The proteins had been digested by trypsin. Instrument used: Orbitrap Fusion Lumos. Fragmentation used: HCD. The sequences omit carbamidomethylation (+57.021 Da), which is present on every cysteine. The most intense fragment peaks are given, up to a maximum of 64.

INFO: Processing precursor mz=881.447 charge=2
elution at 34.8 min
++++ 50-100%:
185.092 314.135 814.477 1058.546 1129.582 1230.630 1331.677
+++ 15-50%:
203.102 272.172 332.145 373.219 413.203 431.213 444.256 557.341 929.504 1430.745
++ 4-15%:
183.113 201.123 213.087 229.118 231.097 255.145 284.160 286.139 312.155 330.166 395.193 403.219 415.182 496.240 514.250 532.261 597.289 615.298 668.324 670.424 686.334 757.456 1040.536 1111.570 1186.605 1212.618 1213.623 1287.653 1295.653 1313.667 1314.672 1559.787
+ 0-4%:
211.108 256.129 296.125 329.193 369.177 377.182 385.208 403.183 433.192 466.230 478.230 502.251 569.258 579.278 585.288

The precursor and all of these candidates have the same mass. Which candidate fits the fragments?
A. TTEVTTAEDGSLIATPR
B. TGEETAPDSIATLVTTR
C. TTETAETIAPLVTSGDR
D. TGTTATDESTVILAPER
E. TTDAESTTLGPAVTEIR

(A)
Counting the matched b and y ions gives 18 for A, 0 for B, 5 for C, 0 for D and 2 for E.

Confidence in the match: confident
Assignments:
mz,ion
183.11,internal VT-H2O
185.09,b2-H2O
201.12,internal VT
203.10,b2
211.11,internal EV-H2O
213.09,internal TE-H2O
229.12,internal EV
231.10,internal TE
255.15,y2-NH3
272.17,y2
312.16,internal TEV-H2O
314.14,b3-H2O
330.17,internal TEV
332.15,b3
373.22,y3
403.18,internal TTAE
403.22,a4
413.20,b4-H2O
431.21,b4
444.26,y4
514.25,b5-H2O
532.26,b5
557.34,y5
615.30,b6-H2O
670.42,y6
686.33,b7-H2O
757.46,y7
814.48,y8
929.50,y9
1040.54,y10-H2O
1058.55,y10
1111.57,y11-H2O
1129.58,y11
1212.62,y12-H2O
1213.62,y12-H2O+i
1230.63,y12
1313.67,y13-H2O
1314.67,y13-H2O+i
1331.68,y13
1430.75,y14
1559.79,y15